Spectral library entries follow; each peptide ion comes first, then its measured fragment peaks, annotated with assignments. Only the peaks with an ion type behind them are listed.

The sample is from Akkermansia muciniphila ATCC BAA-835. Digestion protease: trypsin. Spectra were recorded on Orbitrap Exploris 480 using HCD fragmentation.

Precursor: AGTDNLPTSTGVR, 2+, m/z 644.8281
mz 175.119 intensity 26 [y1], mz 200.139 intensity 19 [internal NL-CO], mz 228.134 intensity 17 [internal NL], mz 230.078 intensity 19 [internal DN], mz 230.114 intensity 16 [b3],
mz 327.130 intensity 23 [b4-H2O], mz 331.126 intensity 20 [internal TDN], mz 331.208 intensity 15 [y3], mz 345.139 intensity 20 [b4], mz 359.198 intensity 19 [y7^2],
mz 432.258 intensity 15 [y4], mz 441.172 intensity 23 [b5-H2O], mz 442.157 intensity 66 [b5-NH3], mz 459.183 intensity 27 [b5], mz 519.293 intensity 23 [y5],
mz 544.273 intensity 28 [a6], mz 554.257 intensity 37 [b6-H2O], mz 555.243 intensity 50 [b6-NH3], mz 572.268 intensity 70 [b6], mz 620.337 intensity 39 [y6],
mz 635.823 intensity 12 [p-H2O^2], mz 699.379 intensity 28 [y7-H2O], mz 700.368 intensity 23 [y7-NH3], mz 717.389 intensity 999 [y7], mz 830.473 intensity 80 [y8],
mz 944.517 intensity 71 [y9], mz 1059.544 intensity 41 [y10]
Confidence: high, 99%

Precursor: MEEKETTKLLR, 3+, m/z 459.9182
mz 104.053 intensity 999 [imm. M], mz 175.119 intensity 416 [y1], mz 233.096 intensity 468 [a2], mz 261.090 intensity 219 [b2], mz 288.203 intensity 223 [y2],
mz 387.186 intensity 83 [internal EEK], mz 401.287 intensity 517 [y3], mz 454.241 intensity 86 [p-NH3^3], mz 494.811 intensity 447 [y8^2], mz 529.382 intensity 282 [y4],
mz 550.328 intensity 423 [y9-H2O^2], mz 559.333 intensity 462 [y9^2], mz 614.848 intensity 679 [y10-H2O^2], mz 623.854 intensity 556 [y10^2], mz 630.428 intensity 242 [y5],
mz 731.478 intensity 455 [y6], mz 860.521 intensity 552 [y7], mz 988.609 intensity 99 [y8]
Confidence: high, 99%